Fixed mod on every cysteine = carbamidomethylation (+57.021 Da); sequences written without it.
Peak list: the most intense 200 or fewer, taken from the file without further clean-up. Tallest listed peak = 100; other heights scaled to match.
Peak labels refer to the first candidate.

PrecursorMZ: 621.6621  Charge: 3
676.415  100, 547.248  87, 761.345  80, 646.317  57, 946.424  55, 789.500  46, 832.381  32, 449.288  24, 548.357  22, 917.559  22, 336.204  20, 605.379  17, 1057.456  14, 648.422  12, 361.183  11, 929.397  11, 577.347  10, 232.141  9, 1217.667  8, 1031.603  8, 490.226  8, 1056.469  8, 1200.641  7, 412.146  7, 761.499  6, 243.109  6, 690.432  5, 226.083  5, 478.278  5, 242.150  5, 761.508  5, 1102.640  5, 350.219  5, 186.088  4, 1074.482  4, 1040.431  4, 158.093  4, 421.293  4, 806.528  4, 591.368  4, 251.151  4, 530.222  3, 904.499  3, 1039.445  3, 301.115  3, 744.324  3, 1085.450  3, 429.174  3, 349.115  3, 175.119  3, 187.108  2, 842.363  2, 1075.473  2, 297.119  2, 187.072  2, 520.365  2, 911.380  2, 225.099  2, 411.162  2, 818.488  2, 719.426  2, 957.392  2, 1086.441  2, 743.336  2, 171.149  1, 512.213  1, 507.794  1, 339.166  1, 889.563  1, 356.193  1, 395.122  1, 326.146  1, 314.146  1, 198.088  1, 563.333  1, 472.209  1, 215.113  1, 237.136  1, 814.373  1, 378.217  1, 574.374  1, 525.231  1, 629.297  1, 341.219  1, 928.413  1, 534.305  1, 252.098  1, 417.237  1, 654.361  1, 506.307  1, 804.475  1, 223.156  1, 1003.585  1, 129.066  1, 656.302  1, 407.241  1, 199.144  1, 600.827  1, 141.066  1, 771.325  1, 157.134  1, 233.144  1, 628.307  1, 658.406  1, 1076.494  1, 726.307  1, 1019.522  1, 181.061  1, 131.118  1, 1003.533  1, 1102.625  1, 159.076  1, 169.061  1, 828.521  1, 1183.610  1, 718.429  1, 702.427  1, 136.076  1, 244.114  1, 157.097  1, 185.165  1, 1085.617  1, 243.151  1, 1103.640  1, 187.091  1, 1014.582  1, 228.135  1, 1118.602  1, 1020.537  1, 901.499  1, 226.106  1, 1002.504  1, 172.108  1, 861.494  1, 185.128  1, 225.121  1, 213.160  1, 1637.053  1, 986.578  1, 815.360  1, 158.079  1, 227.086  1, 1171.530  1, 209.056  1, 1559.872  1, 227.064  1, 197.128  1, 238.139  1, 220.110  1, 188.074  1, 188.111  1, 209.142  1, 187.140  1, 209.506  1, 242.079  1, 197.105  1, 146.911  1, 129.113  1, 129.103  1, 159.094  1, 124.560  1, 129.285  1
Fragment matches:
* 175.12 = y1
* 232.14 = y2
* 361.18 = y3
* 490.23 = y4
* 547.25 = y5
* 646.32 = y6
* 761.35 = y7
* 832.38 = y8
* 946.42 = y9
* 1074.48 = y10
* 199.14 = b2
* 336.20 = b3
* 449.29 = b4
* 548.36 = b5
* 605.38 = b6
* 676.42 = b7
* 789.50 = b8
* 917.56 = b9
* 1031.60 = b10
* 1102.64 = b11
* 1217.67 = b12
* 158.09 = y1-NH3
* 215.11 = y2-NH3
* 530.22 = y5-NH3
* 628.31 = y6-H2O
* 629.30 = y6-NH3
* 743.34 = y7-H2O
* 744.32 = y7-NH3
* 814.37 = y8-H2O
* 815.36 = y8-NH3
* 928.41 = y9-H2O
* 929.40 = y9-NH3
* 1056.47 = y10-H2O
* 1057.46 = y10-NH3
* 658.41 = b7-H2O
* 1014.58 = b10-NH3
* 507.79 = b10-NH3^2+
* 1085.62 = b11-NH3
* 1200.64 = b12-NH3
* 600.83 = b12-NH3^2+
* 171.15 = a2
* 421.29 = a4
* 520.37 = a5
* 648.42 = a7
* 761.51 = a8
* 889.56 = a9
* 129.07 = int GA
* 129.10 = int VG-CO
* 157.10 = int VG
* 157.13 = int AI-CO
* 159.08 = int AD-CO
* 185.13 = int AI
* 185.17 = int LV-CO
* 186.09 = int NA
* 187.07 = int AD
* 209.14 = int VH-CO
* 213.16 = int LV
* 223.16 = int HL-CO
* 228.14 = int VGA
* 237.14 = int VH
* 242.15 = int IQ
* 243.11 = int QN
* 251.15 = int HL
* 301.12 = int NAD
* 314.15 = int QNA
* 341.22 = int LVGA
* 350.22 = int VHL
* 356.19 = int IQN
* 407.24 = int HLVG
* 429.17 = int QNAD
* 129.11 = imm R
* 159.09 = y1-NH3 M+1
* 187.09 = int NA M+1
* 233.14 = y2 M+1
* 238.14 = int VH M+1
* 243.15 = int IQ M+1
* 244.11 = int QN M+1
* 1103.64 = b11 M+1
Plausible peptides:
- VVHLVGAIQNADVGEEGR - 99%
Molecular formula: C79H131N25O27; Monoisotopic mass: 1861.9646 Da; Explained intensity: 86%; Bond coverage: 16 of 17; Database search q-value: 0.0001; Order taken from the database: none

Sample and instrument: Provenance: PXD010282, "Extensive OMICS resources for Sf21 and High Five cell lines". Species in the dataset: Spodoptera frugiperda and Trichoplusia ni. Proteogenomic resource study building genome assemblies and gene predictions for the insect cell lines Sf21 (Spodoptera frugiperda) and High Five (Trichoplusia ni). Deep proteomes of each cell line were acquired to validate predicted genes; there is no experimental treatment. Sample details: strain: High Five; material: cells; extract: tryptic peptides, high pH reversed-phase prefractionated; method: MaxQuant Andromeda peak list, HCD FTMS. For digestion, trypsin was used. Charge deconvolution was applied to those fragments whose charge was readable.